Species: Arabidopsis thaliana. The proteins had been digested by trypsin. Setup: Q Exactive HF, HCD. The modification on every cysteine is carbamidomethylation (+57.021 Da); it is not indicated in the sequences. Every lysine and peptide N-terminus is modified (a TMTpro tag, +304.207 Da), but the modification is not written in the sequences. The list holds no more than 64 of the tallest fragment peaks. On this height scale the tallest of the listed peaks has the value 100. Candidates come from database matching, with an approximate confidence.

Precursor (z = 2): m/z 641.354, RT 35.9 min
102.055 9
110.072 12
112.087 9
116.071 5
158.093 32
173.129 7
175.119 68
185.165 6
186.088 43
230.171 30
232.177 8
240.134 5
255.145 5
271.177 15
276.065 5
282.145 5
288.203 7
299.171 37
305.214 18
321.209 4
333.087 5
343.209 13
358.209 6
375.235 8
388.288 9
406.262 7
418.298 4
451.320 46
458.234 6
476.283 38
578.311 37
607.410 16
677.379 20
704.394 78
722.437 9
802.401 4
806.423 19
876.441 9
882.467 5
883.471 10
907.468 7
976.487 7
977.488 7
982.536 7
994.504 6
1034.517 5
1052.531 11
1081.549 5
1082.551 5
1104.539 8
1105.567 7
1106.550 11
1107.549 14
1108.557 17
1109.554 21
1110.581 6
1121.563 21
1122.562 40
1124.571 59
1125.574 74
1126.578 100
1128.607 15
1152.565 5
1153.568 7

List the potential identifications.
TGDVETSLR
Confidence: 0.99
Other contenders: none in contention

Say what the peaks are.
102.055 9 immonium E
110.072 12 unassigned
112.087 9 immonium R-NH3
116.071 5 unassigned
158.093 32 y1-NH3
173.129 7 unassigned
175.119 68 y1
185.165 6 unassigned
186.088 43 unassigned
230.171 30 unassigned
232.177 8 unassigned
240.134 5 unassigned
255.145 5 unassigned
271.177 15 y2-NH3
276.065 5 unassigned
282.145 5 unassigned
288.203 7 y2
299.171 37 unassigned
305.214 18 intact tag
321.209 4 unassigned
333.087 5 unassigned
343.209 13 unassigned
358.209 6 y3-NH3
375.235 8 y3
388.288 9 unassigned
406.262 7 b1
418.298 4 unassigned
451.320 46 unassigned
458.234 6 unassigned
476.283 38 y4
578.311 37 b3
607.410 16 unassigned
677.379 20 b4
704.394 78 y6
722.437 9 unassigned
802.401 4 y7-NH3
806.423 19 b5
876.441 9 y8
882.467 5 unassigned
883.471 10 unassigned
907.468 7 b6
976.487 7 b7-H2O
977.488 7 b7-H2O isotope
982.536 7 unassigned
994.504 6 b7
1034.517 5 unassigned
1052.531 11 unassigned
1081.549 5 unassigned
1082.551 5 unassigned
1104.539 8 unassigned
1105.567 7 unassigned
1106.550 11 unassigned
1107.549 14 unassigned
1108.557 17 unassigned
1109.554 21 unassigned
1110.581 6 unassigned
1121.563 21 unassigned
1122.562 40 unassigned
1124.571 59 unassigned
1125.574 74 unassigned
1126.578 100 unassigned
1128.607 15 unassigned
1152.565 5 unassigned
1153.568 7 unassigned

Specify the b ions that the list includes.
b1, b3, b4, b5, b6 and b7.

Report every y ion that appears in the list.
y1, y2, y3, y4, y6 and y8.